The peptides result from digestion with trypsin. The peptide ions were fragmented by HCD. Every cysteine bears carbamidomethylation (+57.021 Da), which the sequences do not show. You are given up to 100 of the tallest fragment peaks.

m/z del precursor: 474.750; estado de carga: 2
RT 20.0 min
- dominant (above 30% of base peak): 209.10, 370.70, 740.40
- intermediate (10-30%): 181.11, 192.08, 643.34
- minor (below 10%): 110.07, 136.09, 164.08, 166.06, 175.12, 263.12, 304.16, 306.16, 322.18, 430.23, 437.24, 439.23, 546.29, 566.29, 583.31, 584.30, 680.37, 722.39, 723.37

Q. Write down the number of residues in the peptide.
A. The peptide is 8 residues long.

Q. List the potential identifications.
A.
* AHPPLEER [0.99]

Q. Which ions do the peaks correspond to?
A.
m/z 110.07: immonium H
m/z 175.12: y1
m/z 181.11: a2
m/z 209.10: b2
m/z 304.16: y2
m/z 306.16: b3
m/z 322.18: y5^2
m/z 370.70: y6^2
m/z 430.23: y7-H2O^2
m/z 437.24: internal PPLE
m/z 439.23: y7^2
m/z 546.29: y4
m/z 566.29: internal PPLEE
m/z 643.34: y5
m/z 722.39: y6-H2O
m/z 723.37: y6-NH3
m/z 740.40: y6

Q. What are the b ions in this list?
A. b2 and b3.